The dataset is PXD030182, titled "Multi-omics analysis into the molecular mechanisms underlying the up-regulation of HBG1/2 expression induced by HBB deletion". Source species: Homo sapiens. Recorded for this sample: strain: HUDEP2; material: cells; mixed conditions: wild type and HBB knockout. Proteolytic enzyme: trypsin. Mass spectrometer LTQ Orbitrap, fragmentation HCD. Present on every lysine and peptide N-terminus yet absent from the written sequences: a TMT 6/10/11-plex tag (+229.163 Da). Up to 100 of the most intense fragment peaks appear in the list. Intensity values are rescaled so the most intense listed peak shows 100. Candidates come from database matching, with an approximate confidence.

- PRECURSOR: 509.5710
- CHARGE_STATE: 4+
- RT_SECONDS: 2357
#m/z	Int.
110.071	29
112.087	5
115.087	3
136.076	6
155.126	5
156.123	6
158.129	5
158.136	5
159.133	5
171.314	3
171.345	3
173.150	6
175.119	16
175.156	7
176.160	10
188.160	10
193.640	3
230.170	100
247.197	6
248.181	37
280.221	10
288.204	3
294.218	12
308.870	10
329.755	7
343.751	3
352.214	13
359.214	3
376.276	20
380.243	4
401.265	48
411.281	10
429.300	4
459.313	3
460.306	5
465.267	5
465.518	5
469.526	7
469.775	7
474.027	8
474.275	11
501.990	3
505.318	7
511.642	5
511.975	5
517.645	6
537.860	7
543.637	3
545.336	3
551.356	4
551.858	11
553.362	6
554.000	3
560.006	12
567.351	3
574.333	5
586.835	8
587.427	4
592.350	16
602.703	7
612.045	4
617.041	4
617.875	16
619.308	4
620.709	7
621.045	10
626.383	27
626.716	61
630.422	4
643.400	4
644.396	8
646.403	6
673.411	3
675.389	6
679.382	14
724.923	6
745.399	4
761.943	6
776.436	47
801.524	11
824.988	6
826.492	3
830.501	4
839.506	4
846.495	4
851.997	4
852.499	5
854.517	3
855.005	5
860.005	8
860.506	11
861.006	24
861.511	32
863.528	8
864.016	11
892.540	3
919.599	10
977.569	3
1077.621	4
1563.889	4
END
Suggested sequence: KVDTKPSSEK - 99%
Calculated monoisotopic mass: 2034.2496 Da
Mass error: +2.6 ppm
Bonds covered: 9 of 9
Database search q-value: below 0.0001
Protein: Transmembrane protein 131-like (TMEM131L, A2VDJ0)
Protein's organism: Homo sapiens
Fragment matches: 230.17 [tag ion], 294.22 [b1^2+], 343.75 [b2^2+], 376.28 [y1], 401.27 [b3^2+], 505.32 [y2], 554.00 [b9^3+], 567.35 [y6^2+], 587.43 [b1], 592.35 [y3], 617.88 [y7^2+], 630.42 [b5^2+], 643.40 [int. TKPS], 673.41 [int. VDTK], 675.39 [y8^2+], 679.38 [y4], 724.92 [y9^2+], 776.44 [y5], 801.52 [b3], 830.50 [b9^2+]